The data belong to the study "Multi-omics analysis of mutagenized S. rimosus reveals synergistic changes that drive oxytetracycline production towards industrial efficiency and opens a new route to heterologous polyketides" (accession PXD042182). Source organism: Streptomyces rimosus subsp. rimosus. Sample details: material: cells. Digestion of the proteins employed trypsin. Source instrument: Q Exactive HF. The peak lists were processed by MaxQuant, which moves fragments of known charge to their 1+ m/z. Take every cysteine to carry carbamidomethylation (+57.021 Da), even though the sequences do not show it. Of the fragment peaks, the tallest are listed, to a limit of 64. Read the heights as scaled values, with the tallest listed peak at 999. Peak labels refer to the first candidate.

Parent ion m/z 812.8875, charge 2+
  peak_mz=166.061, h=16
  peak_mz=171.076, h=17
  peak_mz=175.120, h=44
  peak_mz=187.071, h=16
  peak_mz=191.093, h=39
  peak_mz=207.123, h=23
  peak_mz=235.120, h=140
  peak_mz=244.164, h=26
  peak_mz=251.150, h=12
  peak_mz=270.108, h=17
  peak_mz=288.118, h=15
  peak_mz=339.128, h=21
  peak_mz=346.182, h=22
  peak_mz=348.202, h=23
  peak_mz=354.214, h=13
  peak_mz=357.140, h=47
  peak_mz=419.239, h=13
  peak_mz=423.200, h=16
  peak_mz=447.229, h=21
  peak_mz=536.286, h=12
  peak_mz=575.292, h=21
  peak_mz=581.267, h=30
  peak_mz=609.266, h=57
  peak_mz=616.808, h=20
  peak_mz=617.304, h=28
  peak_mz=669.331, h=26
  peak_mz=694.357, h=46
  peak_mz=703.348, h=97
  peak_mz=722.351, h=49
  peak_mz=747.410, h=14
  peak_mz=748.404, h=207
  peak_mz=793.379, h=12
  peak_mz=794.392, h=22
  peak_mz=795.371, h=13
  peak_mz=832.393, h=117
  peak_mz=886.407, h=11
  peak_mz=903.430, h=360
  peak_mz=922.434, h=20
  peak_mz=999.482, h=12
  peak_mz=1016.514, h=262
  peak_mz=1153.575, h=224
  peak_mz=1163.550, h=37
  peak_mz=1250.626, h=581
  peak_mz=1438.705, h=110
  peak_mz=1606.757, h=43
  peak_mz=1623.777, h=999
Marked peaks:
  175.120 y1
  187.071 b2
  207.123 internal PH-28
  235.120 internal PH
  251.150 internal HL
  270.108 b3-18
  288.118 b3
  346.182 y3
  348.202 internal PHL
  357.140 b4-18
  419.239 internal PHLA
  423.200 internal TSPH
  447.229 y4
  575.292 y5
  581.267 b11-17^2
  609.266 b6
  616.808 y11-18^2
  617.304 y11-17^2
  669.331 y12^2
  694.357 a7
  703.348 y6
  722.351 b7
  793.379 b8
  832.393 y7
  886.407 y8-17
  903.430 y8
  922.434 b9
  999.482 y9-17
  1016.514 y9
  1153.575 y10
  1250.626 y11
  1438.705 y13
Peptide matches: {"ADTSPHLAEQQTGNR": 0.99}
Modifications: none
Matched intensity: 63%
Bond coverage: 12 of 14
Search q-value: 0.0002
Protein's organism: Streptomyces rimosus
Precursor neutral mass: 1623.760 Da